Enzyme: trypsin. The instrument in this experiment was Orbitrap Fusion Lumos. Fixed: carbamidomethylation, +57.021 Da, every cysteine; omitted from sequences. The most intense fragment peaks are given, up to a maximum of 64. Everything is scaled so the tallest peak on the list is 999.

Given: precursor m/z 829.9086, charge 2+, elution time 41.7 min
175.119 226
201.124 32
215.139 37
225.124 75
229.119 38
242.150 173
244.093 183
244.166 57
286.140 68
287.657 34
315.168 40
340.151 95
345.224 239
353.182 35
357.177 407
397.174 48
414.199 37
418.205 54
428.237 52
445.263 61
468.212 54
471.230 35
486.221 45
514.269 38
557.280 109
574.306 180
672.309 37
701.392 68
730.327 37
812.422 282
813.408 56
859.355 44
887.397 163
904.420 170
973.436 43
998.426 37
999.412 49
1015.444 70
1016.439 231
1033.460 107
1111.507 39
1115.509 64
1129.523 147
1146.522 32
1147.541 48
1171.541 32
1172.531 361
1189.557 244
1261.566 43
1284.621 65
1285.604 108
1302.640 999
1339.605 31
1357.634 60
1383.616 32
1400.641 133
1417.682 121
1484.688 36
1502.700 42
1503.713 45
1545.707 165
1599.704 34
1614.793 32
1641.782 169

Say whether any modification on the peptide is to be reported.
No modification to report.

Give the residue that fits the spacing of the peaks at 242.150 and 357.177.
Observed 115.027, residue mass 115.027, matched to aspartate (D).

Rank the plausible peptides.
LQDIGVENTDENRR (confidence 99%)

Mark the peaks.
y1	175.119
int DI-CO	201.124
b2-NH3	225.124
int DI	229.119
b2	242.150
int QD	244.093
int DIG	286.140
b3-NH3	340.151
b3	357.177
int QDIG	414.199
y3-NH3	428.237
y3	445.263
y4-NH3	557.280
y4	574.306
y5-NH3	672.309
y7-NH3	887.397
y7	904.420
y8-NH3	1016.439
y8	1033.460
y9-NH3	1115.509
y10-H2O	1171.541
y10-NH3	1172.531
y10	1189.557
y11-H2O	1284.621
y11-NH3	1285.604
y11	1302.640
y12-NH3	1400.641
b13	1484.688